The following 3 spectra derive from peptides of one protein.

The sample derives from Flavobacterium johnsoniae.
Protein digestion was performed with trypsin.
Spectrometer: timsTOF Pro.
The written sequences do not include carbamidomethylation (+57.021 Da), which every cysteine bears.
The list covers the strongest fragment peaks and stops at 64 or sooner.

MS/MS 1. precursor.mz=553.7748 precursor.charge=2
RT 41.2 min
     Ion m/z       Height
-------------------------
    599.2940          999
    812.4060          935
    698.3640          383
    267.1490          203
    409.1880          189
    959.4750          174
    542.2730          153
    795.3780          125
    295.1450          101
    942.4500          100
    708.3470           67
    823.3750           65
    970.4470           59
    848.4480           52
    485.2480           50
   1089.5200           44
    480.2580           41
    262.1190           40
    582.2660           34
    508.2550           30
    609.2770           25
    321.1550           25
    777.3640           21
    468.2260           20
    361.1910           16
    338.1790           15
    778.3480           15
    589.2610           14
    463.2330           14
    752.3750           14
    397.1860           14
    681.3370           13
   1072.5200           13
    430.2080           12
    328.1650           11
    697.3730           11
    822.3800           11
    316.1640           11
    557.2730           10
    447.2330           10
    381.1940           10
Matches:
  FFNVGGFYR (prob. 99%)
Assigned peaks: 262.1190 -> FN internal | 267.1490 -> a2 | 295.1450 -> b2 | 321.1550 -> y2-NH3 | 338.1790 -> y2 | 381.1940 -> a3 | 409.1880 -> b3 | 468.2260 -> y3-NH3 | 480.2580 -> a4 | 485.2480 -> y3 | 508.2550 -> b4 | 542.2730 -> y4 | 582.2660 -> y5-NH3 | 599.2940 -> y5 | 681.3370 -> y6-NH3 | 698.3640 -> y6 | 795.3780 -> y7-NH3 | 812.4060 -> y7 | 942.4500 -> y8-NH3 | 959.4750 -> y8

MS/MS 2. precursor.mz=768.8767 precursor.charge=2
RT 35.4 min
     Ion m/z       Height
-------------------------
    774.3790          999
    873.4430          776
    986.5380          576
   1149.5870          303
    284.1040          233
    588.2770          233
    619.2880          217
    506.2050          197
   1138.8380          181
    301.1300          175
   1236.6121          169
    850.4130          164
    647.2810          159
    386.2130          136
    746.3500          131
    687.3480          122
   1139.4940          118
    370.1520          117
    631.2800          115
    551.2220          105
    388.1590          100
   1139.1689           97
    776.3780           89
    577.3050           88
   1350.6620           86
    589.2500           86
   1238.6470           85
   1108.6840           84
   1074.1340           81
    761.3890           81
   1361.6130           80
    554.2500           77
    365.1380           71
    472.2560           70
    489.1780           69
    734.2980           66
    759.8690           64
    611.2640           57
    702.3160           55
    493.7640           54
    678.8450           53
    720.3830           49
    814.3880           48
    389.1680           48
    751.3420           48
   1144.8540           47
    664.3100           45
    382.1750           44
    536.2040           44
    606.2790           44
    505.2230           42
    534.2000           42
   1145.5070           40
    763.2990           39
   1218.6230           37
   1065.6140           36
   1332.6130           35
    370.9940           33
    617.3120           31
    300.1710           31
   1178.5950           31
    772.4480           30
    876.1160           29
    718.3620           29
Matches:
  WNSYLVSVSDNPR (prob. 99%)
Assigned peaks: 284.1040 -> b2-NH3 | 301.1300 -> b2 | 370.1520 -> b3-H2O | 386.2130 -> y3 | 388.1590 -> b3 | 389.1680 -> SVSD internal | 493.7640 -> y9²⁺ | 534.2000 -> b4-NH3 | 551.2220 -> b4 | 588.2770 -> y5 | 647.2810 -> b5-NH3 | 664.3100 -> b5 | 687.3480 -> y6 | 746.3500 -> b6-NH3 | 759.8690 -> prec-H2O²⁺ | 774.3790 -> y7 | 850.4130 -> b7 | 873.4430 -> y8 | 986.5380 -> y9 | 1149.5870 -> y10 | 1218.6230 -> y11-H2O | 1236.6121 -> y11 | 1350.6620 -> y12

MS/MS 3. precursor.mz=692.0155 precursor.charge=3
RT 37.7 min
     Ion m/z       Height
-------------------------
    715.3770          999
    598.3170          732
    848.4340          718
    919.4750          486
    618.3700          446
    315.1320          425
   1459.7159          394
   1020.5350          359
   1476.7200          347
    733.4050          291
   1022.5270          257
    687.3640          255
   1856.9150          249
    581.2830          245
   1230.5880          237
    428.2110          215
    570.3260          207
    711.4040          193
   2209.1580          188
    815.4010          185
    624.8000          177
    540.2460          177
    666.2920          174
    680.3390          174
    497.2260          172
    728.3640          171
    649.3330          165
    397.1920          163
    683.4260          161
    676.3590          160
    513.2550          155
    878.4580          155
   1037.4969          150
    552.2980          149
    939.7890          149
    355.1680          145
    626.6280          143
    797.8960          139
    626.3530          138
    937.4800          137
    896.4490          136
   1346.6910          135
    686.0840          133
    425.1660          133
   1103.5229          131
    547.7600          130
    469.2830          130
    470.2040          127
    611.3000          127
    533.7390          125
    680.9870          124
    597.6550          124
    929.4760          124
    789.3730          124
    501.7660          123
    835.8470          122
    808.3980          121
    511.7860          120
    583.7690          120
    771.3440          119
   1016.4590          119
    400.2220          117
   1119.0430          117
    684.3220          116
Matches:
  AENLGILDNNTADDAVTTVK (prob. 99%)
Assigned peaks: 315.1320 -> b3 | 400.2220 -> a4 | 428.2110 -> b4 | 501.7660 -> y10-H2O²⁺ | 570.3260 -> a6 | 581.2830 -> b6-NH3 | 598.3170 -> b6 | 618.3700 -> y6 | 624.8000 -> y12²⁺ | 711.4040 -> b7 | 733.4050 -> y7 | 815.4010 -> y16-NH3²⁺ | 848.4340 -> y8 | 919.4750 -> y9 | 937.4800 -> y18²⁺ | 1020.5350 -> y10 | 1037.4969 -> b10-NH3 | 1230.5880 -> y12-H2O | 1459.7159 -> y14-NH3 | 1476.7200 -> y14 | 1856.9150 -> y18-NH3

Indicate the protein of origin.
Outer membrane receptor proteins, mostly Fe transport (SAMN05444388_101690, A0A1M5H4G5).

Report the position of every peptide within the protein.
FFNVGGFYR (281-289), WNSYLVSVSDNPR (511-523), AENLGILDNNTADDAVTTVK (596-615).

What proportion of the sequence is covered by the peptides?
Coverage 5% (42/879 residues).